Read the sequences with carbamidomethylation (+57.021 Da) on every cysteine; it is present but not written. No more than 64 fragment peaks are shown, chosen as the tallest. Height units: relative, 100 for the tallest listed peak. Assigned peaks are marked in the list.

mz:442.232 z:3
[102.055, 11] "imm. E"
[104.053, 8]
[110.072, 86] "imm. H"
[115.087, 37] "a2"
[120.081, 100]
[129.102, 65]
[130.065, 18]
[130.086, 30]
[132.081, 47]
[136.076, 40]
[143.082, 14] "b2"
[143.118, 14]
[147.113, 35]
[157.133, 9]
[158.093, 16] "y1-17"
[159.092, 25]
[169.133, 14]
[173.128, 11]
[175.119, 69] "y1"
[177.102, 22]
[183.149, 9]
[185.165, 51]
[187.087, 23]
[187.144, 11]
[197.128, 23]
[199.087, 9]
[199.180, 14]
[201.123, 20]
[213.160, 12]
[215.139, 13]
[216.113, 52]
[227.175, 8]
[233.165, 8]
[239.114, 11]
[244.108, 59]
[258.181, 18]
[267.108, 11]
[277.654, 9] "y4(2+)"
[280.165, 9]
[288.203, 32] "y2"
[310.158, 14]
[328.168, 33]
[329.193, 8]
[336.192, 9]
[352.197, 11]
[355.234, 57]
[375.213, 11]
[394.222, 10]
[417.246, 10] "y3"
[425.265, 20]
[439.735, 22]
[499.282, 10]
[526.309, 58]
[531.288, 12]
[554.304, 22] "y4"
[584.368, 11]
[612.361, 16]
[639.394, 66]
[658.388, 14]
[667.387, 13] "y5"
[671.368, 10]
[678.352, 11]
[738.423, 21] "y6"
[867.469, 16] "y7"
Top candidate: AASDLEALHELR
Est. probability: 99%
Mods: none; Chemical formula: C56H93N17O20; Backbone bonds with an ion: 8 of 11; Observed mass: 1323.674 Da; Order not shown by the fragments: S3-L5

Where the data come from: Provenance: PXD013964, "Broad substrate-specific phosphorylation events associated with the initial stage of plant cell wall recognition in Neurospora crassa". The sample was taken from Neurospora crassa. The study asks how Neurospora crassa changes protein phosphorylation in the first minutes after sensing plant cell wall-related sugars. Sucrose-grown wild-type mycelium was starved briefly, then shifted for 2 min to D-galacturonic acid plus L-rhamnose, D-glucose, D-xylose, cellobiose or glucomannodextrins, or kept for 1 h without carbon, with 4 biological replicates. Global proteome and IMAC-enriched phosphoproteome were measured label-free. Enzymatic digestion was performed using trypsin. MS instrument: Q Exactive.